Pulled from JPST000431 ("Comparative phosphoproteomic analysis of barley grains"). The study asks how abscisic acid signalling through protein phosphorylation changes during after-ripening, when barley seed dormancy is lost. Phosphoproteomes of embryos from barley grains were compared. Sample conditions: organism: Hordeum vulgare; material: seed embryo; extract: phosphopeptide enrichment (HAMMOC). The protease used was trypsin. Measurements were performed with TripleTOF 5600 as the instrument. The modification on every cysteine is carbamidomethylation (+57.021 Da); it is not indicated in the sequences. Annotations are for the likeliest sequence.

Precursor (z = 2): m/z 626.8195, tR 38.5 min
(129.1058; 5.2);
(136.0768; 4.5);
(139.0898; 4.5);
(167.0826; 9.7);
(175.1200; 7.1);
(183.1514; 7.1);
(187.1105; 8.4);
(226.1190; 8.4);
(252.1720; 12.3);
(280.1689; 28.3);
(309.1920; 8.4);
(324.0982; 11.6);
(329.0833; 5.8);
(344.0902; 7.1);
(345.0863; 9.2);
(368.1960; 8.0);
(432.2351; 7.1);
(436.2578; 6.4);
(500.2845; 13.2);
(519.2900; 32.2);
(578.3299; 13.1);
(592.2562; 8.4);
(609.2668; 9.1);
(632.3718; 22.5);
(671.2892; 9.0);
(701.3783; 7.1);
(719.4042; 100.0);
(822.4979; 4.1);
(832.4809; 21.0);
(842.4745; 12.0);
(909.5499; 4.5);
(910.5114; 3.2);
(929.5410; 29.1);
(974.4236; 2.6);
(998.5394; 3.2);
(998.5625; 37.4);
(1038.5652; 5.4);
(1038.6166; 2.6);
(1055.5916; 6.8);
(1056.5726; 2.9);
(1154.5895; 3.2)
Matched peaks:
y1 175.12
y5 519.29
y6 632.37
y7 719.40
y8 832.48
y9 929.54
b3 324.10
y10-H3PO4 998.56
y11-H3PO4 1055.59
b3-H3PO4 226.12
b5-H3PO4 436.26
Ranked matches:
#1 VGS[Phospho]PISLSSGLR 0.99
Molecular formula: C50H90N15O20P
Precursor mass error: +1.6 ppm
Share of listed intensity explained: 55%
Precursor neutral mass: 1251.624 Da
Residues whose order the peaks leave open: V1-S3, S8-L11